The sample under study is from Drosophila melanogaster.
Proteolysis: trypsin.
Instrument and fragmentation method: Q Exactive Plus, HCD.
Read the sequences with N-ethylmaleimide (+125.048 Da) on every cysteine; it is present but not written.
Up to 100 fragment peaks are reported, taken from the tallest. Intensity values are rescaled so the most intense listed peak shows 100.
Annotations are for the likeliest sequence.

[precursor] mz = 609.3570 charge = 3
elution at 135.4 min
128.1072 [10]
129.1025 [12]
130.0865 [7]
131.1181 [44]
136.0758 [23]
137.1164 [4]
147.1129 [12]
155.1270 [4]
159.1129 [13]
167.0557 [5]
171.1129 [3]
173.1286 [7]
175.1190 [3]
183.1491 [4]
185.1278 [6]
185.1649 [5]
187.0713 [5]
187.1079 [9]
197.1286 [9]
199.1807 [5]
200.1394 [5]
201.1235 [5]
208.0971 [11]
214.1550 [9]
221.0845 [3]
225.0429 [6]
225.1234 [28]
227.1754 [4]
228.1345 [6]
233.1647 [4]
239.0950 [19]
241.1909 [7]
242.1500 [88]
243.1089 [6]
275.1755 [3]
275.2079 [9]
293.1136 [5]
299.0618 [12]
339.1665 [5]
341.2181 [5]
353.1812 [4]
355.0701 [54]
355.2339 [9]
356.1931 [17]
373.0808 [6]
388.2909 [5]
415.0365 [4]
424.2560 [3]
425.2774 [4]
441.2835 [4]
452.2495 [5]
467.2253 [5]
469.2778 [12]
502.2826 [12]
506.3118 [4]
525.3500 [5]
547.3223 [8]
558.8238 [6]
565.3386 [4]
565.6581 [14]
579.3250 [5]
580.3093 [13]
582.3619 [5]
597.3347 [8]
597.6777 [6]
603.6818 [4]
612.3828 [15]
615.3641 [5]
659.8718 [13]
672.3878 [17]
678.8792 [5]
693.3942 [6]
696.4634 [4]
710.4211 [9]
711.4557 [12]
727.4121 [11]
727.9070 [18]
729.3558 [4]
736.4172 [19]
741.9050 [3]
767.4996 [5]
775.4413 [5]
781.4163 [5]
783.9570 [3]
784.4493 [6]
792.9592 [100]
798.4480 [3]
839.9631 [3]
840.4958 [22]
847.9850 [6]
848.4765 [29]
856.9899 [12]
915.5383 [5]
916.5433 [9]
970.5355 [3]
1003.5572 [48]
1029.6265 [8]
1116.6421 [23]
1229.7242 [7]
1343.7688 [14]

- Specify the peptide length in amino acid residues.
  Peptide length = 15 residues.

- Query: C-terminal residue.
  K = lysine.

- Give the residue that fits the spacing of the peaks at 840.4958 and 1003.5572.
  Gap 163.0614: tyrosine (Y), residue mass 163.0633.

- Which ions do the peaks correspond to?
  {"y(1)": 147.1129, "y(2)": 275.2079, "y(3)": 388.2909, "y(4)": 525.3500, "y(5)": 612.3828, "y(6)": 711.4557, "y(7)": 840.4958, "y(8)": 1003.5572, "y(8)++": 502.2826, "y(9)": 1116.6421, "y(9)++": 558.8238, "y(10)": 1229.7242, "y(10)++": 615.3641, "y(11)": 1343.7688, "y(11)++": 672.3878, "y(12)++": 736.4172, "y(13)++": 792.9592, "y(14)++": 856.9899, "b(2)": 242.1500, "b(3)": 355.2339, "b(5)": 597.3347, "b(6)": 710.4211, "y(1)-H2O": 129.1025, "y(1)-NH3": 130.0865, "y(12)-H2O++": 727.4121, "y(12)-NH3++": 727.9070, "y(13)-H2O++": 783.9570, "y(13)-NH3++": 784.4493, "y(14)-H2O++": 847.9850, "y(14)-NH3++": 848.4765, "b(2)-NH3": 225.1234, "b(5)-H2O": 579.3250, "b(5)-NH3": 580.3093, "b(6)-NH3": 693.3942, "a(2)": 214.1550, "precursor-NH3+++": 603.6818, "internal VS-CO": 159.1129, "internal VS": 187.1079, "internal LL-CO": 199.1807, "internal NL-CO": 200.1394, "internal LL": 227.1754, "internal NL": 228.1345, "internal QN": 243.1089, "internal YE": 293.1136, "internal NLL": 341.2181, "internal LQN": 356.1931, "internal LQNL": 469.2778, "imm Y": 136.0758}

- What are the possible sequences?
  LQLQNLLYEVSHLKK
Estimated probability: 99%

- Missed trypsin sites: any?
  Count: 1. Location: after K14.

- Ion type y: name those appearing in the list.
  y1, y2, y3, y4, y5, y6, y7, y8, y9, y10, y11, y12, y13 and y14.

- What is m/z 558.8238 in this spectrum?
  Identity of m/z 558.8238: y(9)++ - the last 9 residues (LYEVSHLKK), charge 2+.